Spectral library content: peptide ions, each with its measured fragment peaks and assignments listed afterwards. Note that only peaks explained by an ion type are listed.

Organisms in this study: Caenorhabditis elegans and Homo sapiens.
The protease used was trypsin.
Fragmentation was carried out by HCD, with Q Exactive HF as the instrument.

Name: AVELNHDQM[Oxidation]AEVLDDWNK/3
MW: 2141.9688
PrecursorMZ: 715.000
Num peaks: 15
147.113 50 y1
159.092 53 immonium W
171.113 100 b2
201.123 32 int. VE-CO
229.117 29 int. VE
261.156 65 y2
300.155 42 b3
344.146 26 int. LDD
447.234 55 y3
527.736 35 b9++
562.263 42 y4
677.288 56 y5
790.373 79 y6
889.441 60 y7
907.424 31 b8
Assignment confidence: 0.99

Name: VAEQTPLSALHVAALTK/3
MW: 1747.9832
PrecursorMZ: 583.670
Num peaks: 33
129.103 27 y1-H2O
130.086 17 y1-NH3
143.118 90 a2
147.113 38 y1
171.113 100 b2
173.092 24 int. AE-CO
183.150 40 int. PL-CO
201.088 31 int. AE
201.123 11 int. LS
202.119 11 int. QT-CO
211.143 20 int. PL
212.103 21 int. QT-H2O
230.114 18 int. QT
240.098 50 int. EQ-H2O
248.161 35 y2
258.109 26 int. EQ
300.157 18 b3
329.145 14 int. AEQ
361.244 11 y3
370.224 16 y7++
432.281 13 y4
503.319 24 y5
505.802 29 y10++
562.346 13 y11++
602.391 25 y6
610.873 77 y12++
619.353 12 int. PLSALH
661.396 26 y13++
739.446 40 y7
852.534 17 y8
1010.604 36 y10
1123.679 16 y11
1220.744 44 y12
Assignment confidence: 0.99

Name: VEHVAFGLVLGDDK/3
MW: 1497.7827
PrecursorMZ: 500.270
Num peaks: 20
110.072 45 immonium H
120.081 98 immonium F
129.102 61 y1-H2O
130.087 34 y1-NH3
143.118 13 int. VA-CO
147.113 66 y1
171.113 12 int. VA
185.165 100 int. LV-CO
201.124 19 a2
213.160 35 int. LV
262.140 78 y2
366.177 50 b3
377.170 13 y3
434.188 74 y4
465.249 19 b4
536.284 16 b5
547.273 65 y5
646.342 30 y6
740.373 42 b7
853.461 19 b8
Assignment confidence: 0.99

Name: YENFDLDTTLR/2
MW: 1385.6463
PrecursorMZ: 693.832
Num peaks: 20
102.055 6 immonium E
120.081 22 immonium F
136.076 100 immonium Y
175.119 13 y1
226.082 4 int. EN-H2O
234.124 11 int. NF-CO
244.092 5 int. EN
262.117 4 int. NF
263.103 4 int. FD
265.118 42 a2
293.113 26 b2
407.156 8 b3
490.298 23 y4
605.328 12 y5
718.411 21 y6
833.439 23 y7
980.506 13 y8
1077.523 6 y9-NH3
1094.549 25 y9
1223.585 5 y10
Assignment confidence: 0.99